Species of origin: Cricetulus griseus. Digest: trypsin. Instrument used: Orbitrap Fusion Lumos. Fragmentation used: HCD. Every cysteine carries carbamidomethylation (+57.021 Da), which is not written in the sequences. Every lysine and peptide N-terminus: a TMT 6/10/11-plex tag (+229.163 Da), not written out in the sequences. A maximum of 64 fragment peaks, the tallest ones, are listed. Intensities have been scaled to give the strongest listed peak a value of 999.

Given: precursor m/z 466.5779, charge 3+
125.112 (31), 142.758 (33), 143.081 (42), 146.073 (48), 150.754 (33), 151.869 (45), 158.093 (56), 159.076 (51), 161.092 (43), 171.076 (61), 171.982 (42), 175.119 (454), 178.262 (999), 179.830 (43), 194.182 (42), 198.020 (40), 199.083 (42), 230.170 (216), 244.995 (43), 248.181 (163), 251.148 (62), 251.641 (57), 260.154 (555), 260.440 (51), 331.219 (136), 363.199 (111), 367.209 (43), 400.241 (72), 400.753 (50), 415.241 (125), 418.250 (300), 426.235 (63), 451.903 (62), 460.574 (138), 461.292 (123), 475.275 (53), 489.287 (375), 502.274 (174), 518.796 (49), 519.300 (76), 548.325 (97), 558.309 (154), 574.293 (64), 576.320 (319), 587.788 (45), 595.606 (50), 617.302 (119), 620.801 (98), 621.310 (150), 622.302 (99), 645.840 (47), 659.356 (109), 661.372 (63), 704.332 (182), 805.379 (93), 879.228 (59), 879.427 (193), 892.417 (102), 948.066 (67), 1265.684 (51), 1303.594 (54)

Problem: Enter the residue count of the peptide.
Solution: The peptide has 11 residues.

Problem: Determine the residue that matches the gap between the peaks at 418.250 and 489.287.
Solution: The residue matching the gap of 71.037 is alanine (A), residue mass 71.037.

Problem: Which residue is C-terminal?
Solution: R, that is, arginine.

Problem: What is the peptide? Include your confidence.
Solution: TSASTSDSTRR (99%)

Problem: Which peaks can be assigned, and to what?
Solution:
y1-NH3: 158.093
int. SA: 159.076
y1: 175.119
intact tag: 230.170
y4-H2O^2+: 251.148
y4-NH3^2+: 251.641
y4^2+: 260.154
b1: 331.219
b2-H2O: 400.241
y3-NH3: 415.241
b2: 418.250
parent-H2O^3+: 460.574
a3: 461.292
b3: 489.287
y4-NH3: 502.274
y4: 519.300
a4: 548.325
b4-H2O: 558.309
b4: 576.320
y5-NH3: 617.302
b5-H2O: 659.356
y6-NH3: 704.332
y7-NH3: 805.379
b7: 879.427
y8-NH3: 892.417

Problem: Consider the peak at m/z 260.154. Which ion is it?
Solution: m/z 260.154 is y4^2+: the last 4 residues (STRR), charge 2+.